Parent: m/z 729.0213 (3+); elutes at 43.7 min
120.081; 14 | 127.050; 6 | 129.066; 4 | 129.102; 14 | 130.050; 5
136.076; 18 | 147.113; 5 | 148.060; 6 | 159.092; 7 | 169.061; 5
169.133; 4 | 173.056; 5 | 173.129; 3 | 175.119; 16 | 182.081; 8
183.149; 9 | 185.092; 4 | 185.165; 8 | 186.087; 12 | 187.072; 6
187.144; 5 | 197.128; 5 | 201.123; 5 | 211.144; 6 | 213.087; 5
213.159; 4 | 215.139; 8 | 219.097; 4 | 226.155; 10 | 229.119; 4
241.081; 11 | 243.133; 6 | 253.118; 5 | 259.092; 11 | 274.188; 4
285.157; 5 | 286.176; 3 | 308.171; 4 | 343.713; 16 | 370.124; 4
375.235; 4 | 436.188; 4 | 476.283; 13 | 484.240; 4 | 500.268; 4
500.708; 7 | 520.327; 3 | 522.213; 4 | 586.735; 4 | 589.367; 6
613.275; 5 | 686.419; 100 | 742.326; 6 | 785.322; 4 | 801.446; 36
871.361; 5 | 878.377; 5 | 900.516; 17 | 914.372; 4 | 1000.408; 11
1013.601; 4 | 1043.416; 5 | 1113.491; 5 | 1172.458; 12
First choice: GDPKEEEEEELVDPLTTVR (prob. 99%)
PTMs: none; Precursor error: -0.6 ppm; Protein match: Cytochrome b-c1 complex subunit 6, mitochondrial (Uqcrh, P99028); Species: Mus musculus; Measured neutral mass: 2184.042 Da; Termini: one end was not made by the enzyme
Annotated peaks:
173.056: b2
173.129: internal TV-CO
175.119: y1
183.149: internal PL-CO
185.092: internal DP-CO
185.165: internal LV-CO
187.144: internal LT-CO
197.128: internal LT-H2O
201.123: internal TV
211.144: internal PL
213.087: internal DP
213.159: internal LV
215.139: internal LT
226.155: internal PK
241.081: internal EE-H2O
243.133: internal EL
259.092: internal EE
274.188: y2
343.713: y6^2
375.235: y3
476.283: y4
484.240: internal PKEE
522.213: b9^2
586.735: b10^2
589.367: y5
686.419: y6
742.326: internal PKEEEE
801.446: y7
900.516: y8
914.372: b8
1013.601: y9
1043.416: b9
1172.458: b10

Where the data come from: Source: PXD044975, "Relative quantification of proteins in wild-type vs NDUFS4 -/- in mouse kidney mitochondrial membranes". organism=Mus musculus. Sample conditions: material: kidney mitochondrial membranes; genotype: Ndufs4 knockout (-/-); health: Leigh syndrome model; time: age 4-5 weeks. Digestion was done with trypsin. Fragment spectra were generated by HCD and measured on Q Exactive HF.